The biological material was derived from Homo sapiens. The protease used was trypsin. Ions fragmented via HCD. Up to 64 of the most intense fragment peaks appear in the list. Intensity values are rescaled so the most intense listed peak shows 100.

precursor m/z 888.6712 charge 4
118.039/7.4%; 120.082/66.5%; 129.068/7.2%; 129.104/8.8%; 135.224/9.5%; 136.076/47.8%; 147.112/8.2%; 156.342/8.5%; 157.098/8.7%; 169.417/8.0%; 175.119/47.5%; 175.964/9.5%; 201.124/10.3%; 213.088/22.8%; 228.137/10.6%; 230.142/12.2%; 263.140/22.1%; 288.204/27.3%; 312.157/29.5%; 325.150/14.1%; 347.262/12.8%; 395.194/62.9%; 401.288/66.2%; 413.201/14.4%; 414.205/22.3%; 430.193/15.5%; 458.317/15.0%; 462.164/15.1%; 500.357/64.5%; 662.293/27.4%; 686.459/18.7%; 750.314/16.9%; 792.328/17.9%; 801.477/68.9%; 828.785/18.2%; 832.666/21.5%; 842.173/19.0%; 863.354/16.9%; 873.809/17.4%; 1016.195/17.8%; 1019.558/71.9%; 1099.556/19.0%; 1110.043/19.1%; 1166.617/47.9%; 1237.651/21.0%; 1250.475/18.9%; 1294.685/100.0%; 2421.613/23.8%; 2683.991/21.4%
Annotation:
m/z 175.12: y1
m/z 288.20: y2
m/z 401.29: y3
m/z 500.36: y4
m/z 686.46: y6
m/z 801.48: y7
m/z 1019.56: y9
m/z 1166.62: y10
m/z 1237.65: y11
m/z 1294.69: y12
m/z 662.29: b6-H2O
m/z 750.31: b7-NH3
m/z 129.07: int GA
m/z 129.10: int VG-CO
m/z 157.10: int VG
m/z 201.12: int SI
m/z 213.09: int PD
m/z 312.16: int PDV
m/z 413.20: int PDVT
m/z 120.08: imm F
m/z 136.08: imm Y
Proposed peptide: M[Oxidation]FGQSISGGIDMDGNGYPDVTVGAFMSDSVVLLR
Chance of being right: 0.85
PTMs: oxidation on M1 | Calculated monoisotopic mass: 3550.6418 Da | Precursor mass error: +3.9 ppm | Intensity explained: 62% | From protein: Integrin alpha-9 (ITGA9, Q13797) | Protein positions: 425-458 | Protein's organism: Homo sapiens